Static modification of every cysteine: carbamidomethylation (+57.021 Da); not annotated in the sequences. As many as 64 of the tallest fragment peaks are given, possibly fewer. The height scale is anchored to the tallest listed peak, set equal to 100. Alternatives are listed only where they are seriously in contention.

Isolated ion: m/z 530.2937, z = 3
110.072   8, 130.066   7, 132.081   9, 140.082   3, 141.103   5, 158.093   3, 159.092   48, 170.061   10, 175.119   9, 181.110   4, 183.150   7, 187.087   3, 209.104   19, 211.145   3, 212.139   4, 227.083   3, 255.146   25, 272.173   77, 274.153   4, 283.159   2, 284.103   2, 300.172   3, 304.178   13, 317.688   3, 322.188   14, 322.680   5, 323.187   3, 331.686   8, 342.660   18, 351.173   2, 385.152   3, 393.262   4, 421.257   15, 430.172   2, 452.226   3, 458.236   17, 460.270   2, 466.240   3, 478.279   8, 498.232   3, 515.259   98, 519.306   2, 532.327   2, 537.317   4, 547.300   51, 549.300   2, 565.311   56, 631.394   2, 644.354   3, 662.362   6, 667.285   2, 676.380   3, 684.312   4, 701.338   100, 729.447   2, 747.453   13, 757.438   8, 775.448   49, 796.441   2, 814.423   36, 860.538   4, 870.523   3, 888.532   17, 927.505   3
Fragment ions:
110.072 H immonium
158.093 y(1)-NH3
159.092 W immonium
175.119 y(1)
181.110 a(2)
183.150 int(PI-CO)
209.104 b(2)
211.145 int(PI)
255.146 y(2)-NH3
272.173 y(2)
274.153 b(6)-H2O²⁺
283.159 b(6)²⁺
300.172 int(IW)
304.178 b(3)-H2O
322.188 b(3)
322.680 b(7)-H2O²⁺
331.686 b(7)²⁺
342.660 y(6)-NH3²⁺
351.173 y(6)²⁺
393.262 a(4)
421.257 b(4)
430.172 int(WGGE)
458.236 y(4)
460.270 b(5)-H2O
478.279 b(5)
498.232 y(5)-NH3
515.259 y(5)
537.317 a(6)
547.300 b(6)-H2O
565.311 b(6)
644.354 b(7)-H2O
662.362 b(7)
684.312 y(6)-NH3
701.338 y(6)
747.453 a(8)
757.438 b(8)-H2O
775.448 b(8)
814.423 y(7)
860.538 a(9)
870.523 b(9)-H2O
888.532 b(9)
927.505 y(8)
Possible peptides: {"HALVGSPIIWGGEPR": "99%"}
Chemical formula: C73H113N21O19 | Theoretical neutral mass: 1587.8522 Da | Explained intensity: 91% | Bond coverage: 12 of 14

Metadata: The sample was prepared from Homo sapiens. Tandem mass spectra were obtained by HCD.